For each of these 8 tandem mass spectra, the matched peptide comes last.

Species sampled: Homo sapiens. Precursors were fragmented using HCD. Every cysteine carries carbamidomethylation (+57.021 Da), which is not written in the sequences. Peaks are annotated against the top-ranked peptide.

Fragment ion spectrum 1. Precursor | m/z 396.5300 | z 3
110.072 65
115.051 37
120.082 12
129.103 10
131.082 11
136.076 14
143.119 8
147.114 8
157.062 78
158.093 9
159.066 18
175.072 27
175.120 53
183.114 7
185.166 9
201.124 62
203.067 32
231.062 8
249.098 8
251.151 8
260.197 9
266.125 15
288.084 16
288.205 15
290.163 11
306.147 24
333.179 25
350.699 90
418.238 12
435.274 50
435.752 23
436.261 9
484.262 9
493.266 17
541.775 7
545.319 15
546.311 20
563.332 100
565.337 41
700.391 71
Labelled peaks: 175.12 (y1 +R), 288.21 (y2 +L), 435.27 (y3 +F), 563.33 (y4 +Q), 700.39 (y5 +H), 350.70 (y5++), 435.75 (y7++ +GL), 493.27 (y8++ +D), 203.07 (b2 +SD), 158.09 (y1-NH3), 545.32 (y4-H2O), 546.31 (y4-NH3), 484.26 (y8-H2O++), 541.78 (y9-H2O++), 175.07 (a2), 231.06 (internal DD), 251.15 (internal LH), 266.13 (internal HQ), 288.08 (internal DDG), 110.07 (H immonium), 120.08 (F immonium)
Best match: SDDGLHQFLR
Match confidence: 0.90
Could also be: -
Mods: none
Theoretical neutral mass: 1186.5731 Da
Order taken from the database: S1-D2, G4-L5

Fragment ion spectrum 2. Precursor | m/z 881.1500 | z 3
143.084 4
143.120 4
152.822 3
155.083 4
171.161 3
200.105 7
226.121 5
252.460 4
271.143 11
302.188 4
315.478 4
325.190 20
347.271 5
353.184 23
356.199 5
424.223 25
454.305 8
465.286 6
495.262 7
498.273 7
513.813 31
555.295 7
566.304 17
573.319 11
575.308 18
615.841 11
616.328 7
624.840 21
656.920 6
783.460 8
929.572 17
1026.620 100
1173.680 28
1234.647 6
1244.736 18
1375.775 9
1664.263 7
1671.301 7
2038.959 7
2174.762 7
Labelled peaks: 454.31 (y4), 929.57 (y9), 465.29 (y9++), 1026.62 (y10 +P), 513.81 (y10++), 1173.68 (y11 +F), 1244.74 (y12 +A), 1375.78 (y13 +M), 200.11 (b2 +QA), 271.14 (b3 +A), 353.18 (b4-NH3), 424.22 (b5-NH3), 495.26 (b6-NH3), 143.08 (internal AA), 155.08 (internal PG), 226.12 (internal PGA), 573.32 (internal PPGALH)
Best match: QAAVAAQAAAAAATVMAFPPGALHPLPK
Match confidence: 0.90
Could also be: -
Mods: none
Theoretical neutral mass: 2640.4210 Da
Order taken from the database: Q1-A2, V4-V15, P20-H24, P25-K28

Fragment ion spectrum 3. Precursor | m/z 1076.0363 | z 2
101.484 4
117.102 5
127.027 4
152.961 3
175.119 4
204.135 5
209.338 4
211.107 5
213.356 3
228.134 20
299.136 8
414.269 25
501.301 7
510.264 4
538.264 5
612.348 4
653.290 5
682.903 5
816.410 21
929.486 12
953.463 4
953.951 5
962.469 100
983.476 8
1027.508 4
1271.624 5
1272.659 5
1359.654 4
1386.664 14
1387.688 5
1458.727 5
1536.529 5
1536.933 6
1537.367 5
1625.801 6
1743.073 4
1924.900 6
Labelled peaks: 204.14 (y2 +GK), 414.27 (y4 +PL), 501.30 (y5 +S), 816.41 (y8 +GEE), 929.49 (y9 +L), 1271.62 (y12 +QDV), 1386.66 (y13 +D), 1625.80 (y16 +PAA), 962.47 (y20++), 228.13 (b2 +VQ), 953.46 (y20-H2O++), 953.95 (y20-NH3++), 211.11 (b2-NH3), 299.14 (internal PSGG)
Best match: VQPSGGPAADQDVLGEESPLGK
Match confidence: 0.90
Could also be: -
Mods: none
Theoretical neutral mass: 2150.0491 Da
Order taken from the database: V1-Q2, P3-G6, P7-A9, Q11-V13, G15-E17, P19-L20, G21-K22

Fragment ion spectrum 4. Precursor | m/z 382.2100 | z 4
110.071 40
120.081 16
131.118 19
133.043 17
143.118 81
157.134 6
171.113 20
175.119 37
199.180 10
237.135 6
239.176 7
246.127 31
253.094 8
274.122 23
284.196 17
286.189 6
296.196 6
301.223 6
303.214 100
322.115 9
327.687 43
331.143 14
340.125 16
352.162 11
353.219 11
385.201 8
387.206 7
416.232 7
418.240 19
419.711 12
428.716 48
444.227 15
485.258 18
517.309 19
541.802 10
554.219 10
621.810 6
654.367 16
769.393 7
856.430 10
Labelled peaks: 175.12 (y1 +R), 303.21 (y2 +K), 418.24 (y3 +D), 517.31 (y4 +V), 654.37 (y5 +H), 327.69 (y5++), 769.39 (y6 +D), 385.20 (y6++), 856.43 (y7 +S), 428.72 (y7++), 485.26 (y8++ +L), 541.80 (y9++ +L), 621.81 (y10++ +C), 171.11 (b2 +GL), 284.20 (b3 +L), 444.23 (b4 +C), 286.19 (y2-NH3), 419.71 (y7-H2O++), 143.12 (a2), 416.23 (a4), 237.14 (internal HV), 246.13 (internal LC-CO), 253.09 (internal DH), 274.12 (internal LC), 322.12 (internal SDH-H2O), 340.13 (internal SDH), 352.16 (internal DHV), 387.21 (internal LLC), 110.07 (H immonium), 133.04 (C(cam) immonium)
Best match: GLLCLLSDHVDKR
Match confidence: 0.99
Could also be: -
Mods: only the fixed ones
Theoretical neutral mass: 1524.8082 Da
Order taken from the database: G1-L2

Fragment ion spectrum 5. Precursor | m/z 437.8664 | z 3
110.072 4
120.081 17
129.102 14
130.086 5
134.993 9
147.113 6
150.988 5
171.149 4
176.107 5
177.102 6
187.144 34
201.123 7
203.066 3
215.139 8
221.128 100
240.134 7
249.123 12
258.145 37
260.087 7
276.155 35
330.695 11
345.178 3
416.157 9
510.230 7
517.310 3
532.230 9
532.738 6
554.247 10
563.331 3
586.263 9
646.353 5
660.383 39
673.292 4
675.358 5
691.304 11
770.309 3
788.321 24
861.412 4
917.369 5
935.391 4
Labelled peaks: 147.11 (y1 +K), 276.16 (y2 +E), 554.25 (y4 +YD), 691.30 (y5 +H), 861.41 (y7 +GL), 249.12 (b2 +TF), 129.10 (y1-H2O), 130.09 (y1-NH3), 258.15 (y2-H2O), 673.29 (y5-H2O), 221.13 (a2), 203.07 (internal SD), 260.09 (internal SDG), 416.16 (internal HYD), 110.07 (H immonium), 120.08 (F immonium)
Best match: TFSDGLHYDEK
Match confidence: 0.99
Could also be: -
Mods: none
Theoretical neutral mass: 1310.5779 Da
Order taken from the database: T1-F2, S3-D4, G5-L6, Y8-D9

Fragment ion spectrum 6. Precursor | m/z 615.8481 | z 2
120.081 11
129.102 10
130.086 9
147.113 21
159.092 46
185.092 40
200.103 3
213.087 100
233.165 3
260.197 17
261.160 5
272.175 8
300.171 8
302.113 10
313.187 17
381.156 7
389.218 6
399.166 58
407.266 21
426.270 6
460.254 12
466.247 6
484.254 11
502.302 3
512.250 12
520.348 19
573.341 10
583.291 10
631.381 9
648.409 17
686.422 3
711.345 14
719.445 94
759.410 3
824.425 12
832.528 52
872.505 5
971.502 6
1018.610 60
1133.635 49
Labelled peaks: 147.11 (y1 +K), 260.20 (y2 +I), 407.27 (y3 +F), 520.35 (y4 +L), 648.41 (y5 +Q), 719.45 (y6 +A), 832.53 (y7 +L), 1018.61 (y8 +W), 1133.64 (y9 +D), 213.09 (b2 +PD), 399.17 (b3 +W), 512.25 (b4 +L), 583.29 (b5 +A), 711.35 (b6 +Q), 824.43 (b7 +L), 971.50 (b8 +F), 129.10 (y1-H2O), 130.09 (y1-NH3), 631.38 (y5-NH3), 381.16 (b3-H2O), 185.09 (a2), 484.25 (a4), 200.10 (internal AQ), 233.17 (internal LF-CO), 261.16 (internal LF), 272.18 (internal WL-CO), 300.17 (internal WL), 302.11 (internal DW), 313.19 (internal LAQ), 389.22 (internal QLF), 426.27 (internal LAQL), 460.25 (internal AQLF), 502.30 (internal QLFI), 120.08 (F immonium), 159.09 (W immonium)
Best match: PDWLAQLFIK
Match confidence: 0.99
Could also be: -
Mods: none
Theoretical neutral mass: 1229.6808 Da
Order taken from the database: none

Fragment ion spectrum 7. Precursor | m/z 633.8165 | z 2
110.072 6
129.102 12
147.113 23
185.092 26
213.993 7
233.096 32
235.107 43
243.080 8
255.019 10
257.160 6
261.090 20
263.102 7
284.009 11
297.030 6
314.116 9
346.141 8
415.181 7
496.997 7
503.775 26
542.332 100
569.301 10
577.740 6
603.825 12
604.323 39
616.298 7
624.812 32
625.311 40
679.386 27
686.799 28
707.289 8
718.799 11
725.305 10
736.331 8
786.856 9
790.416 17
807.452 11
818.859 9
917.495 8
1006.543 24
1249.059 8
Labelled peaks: 147.11 (y1 +K), 542.33 (y5), 679.39 (y6 +H), 807.45 (y7 +Q), 1006.54 (y9 +AQ), 503.78 (y9++), 569.30 (y10++ +M), 261.09 (b2 +EM), 725.31 (b6), 129.10 (y1-H2O), 257.16 (y2-H2O), 790.42 (y7-NH3), 243.08 (b2-H2O), 314.12 (b3-H2O), 707.29 (b6-H2O), 233.10 (a2), 624.81 (precursor-H2O++), 625.31 (precursor-NH3++), 110.07 (H immonium)
Best match: EMAQQHPGLQK
Match confidence: 0.99
Could also be: -
Mods: none
Theoretical neutral mass: 1265.6187 Da
Order taken from the database: A3-Q4, P7-Q10

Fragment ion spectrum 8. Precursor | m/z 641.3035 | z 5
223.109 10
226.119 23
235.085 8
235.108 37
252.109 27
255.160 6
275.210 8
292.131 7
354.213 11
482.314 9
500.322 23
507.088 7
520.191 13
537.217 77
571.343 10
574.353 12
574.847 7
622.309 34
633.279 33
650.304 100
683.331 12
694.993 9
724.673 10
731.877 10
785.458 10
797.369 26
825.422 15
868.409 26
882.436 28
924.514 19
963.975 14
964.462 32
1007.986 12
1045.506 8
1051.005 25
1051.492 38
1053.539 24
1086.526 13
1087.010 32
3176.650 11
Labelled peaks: 275.21 (y2 +KK), 500.32 (y4 +PQ), 1053.54 (y8), 731.88 (y12++), 882.44 (y14++ +DW), 963.98 (y15++ +Y), 1051.01 (y17++ +SS), 1086.53 (y18++ +A), 724.67 (y18+++), 252.11 (b2 +NH), 537.22 (b5 +NGN), 650.30 (b6 +I), 797.37 (b7 +F), 868.41 (b8 +A), 482.31 (y4-H2O), 235.09 (b2-NH3), 520.19 (b5-NH3), 633.28 (b6-NH3), 622.31 (a6), 226.12 (internal PQ), 235.11 (internal AY), 354.21 (internal PQK)
Best match: NHNGNIFAYASSYDWSKGHEFYNPQKK
Match confidence: 0.99
Could also be: -
Mods: none
Theoretical neutral mass: 3201.4693 Da
Order taken from the database: N1-H2, N3-N5, D14-W15, S16-H19, E20-N23, P24-Q25